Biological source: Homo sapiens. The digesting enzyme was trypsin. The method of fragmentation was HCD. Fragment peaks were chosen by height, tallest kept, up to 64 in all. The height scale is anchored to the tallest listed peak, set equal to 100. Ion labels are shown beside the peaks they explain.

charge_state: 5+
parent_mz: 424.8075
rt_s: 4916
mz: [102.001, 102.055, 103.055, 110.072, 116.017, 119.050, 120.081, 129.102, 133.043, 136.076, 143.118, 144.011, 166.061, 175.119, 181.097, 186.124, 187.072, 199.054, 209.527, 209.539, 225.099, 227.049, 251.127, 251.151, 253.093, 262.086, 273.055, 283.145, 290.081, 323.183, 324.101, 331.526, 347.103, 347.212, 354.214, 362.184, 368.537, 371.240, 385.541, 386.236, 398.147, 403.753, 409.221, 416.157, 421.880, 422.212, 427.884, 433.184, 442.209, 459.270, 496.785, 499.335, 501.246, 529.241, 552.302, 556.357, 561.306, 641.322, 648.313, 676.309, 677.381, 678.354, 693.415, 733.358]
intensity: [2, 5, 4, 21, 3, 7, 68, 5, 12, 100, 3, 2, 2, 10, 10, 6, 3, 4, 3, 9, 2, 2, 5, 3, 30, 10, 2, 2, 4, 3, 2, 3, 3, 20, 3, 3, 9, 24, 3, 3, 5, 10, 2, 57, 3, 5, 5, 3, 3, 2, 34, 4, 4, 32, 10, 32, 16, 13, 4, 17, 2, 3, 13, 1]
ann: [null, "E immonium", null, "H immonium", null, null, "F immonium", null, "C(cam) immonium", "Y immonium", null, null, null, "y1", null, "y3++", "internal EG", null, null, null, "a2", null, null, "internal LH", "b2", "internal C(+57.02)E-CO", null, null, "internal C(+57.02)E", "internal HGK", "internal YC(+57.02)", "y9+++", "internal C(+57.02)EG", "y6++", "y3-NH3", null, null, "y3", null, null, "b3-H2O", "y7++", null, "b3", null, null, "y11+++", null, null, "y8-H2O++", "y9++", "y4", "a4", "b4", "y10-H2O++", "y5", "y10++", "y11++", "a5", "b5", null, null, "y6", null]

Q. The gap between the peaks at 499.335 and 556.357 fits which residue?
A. The spacing of 57.022 matches glycine (G), whose residue mass is 57.021.

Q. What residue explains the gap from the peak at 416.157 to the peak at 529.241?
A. The match is leucine or isoleucine (L/I): gap 113.084, residue mass 113.084.

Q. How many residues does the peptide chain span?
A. Its length is 17 residues.

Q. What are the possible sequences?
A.
1) DHYIFYC(+57.02)EGELHGKPVR | confident

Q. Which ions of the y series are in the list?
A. y1, y3, y4, y5, y6, y7, y9, y10 and y11.

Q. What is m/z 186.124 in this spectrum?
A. The ion y3++ accounts for m/z 186.124: the last 3 residues (PVR), charge 2+.

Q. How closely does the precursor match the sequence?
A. The theoretical m/z is 424.8062, which gives an error of +3.1 ppm.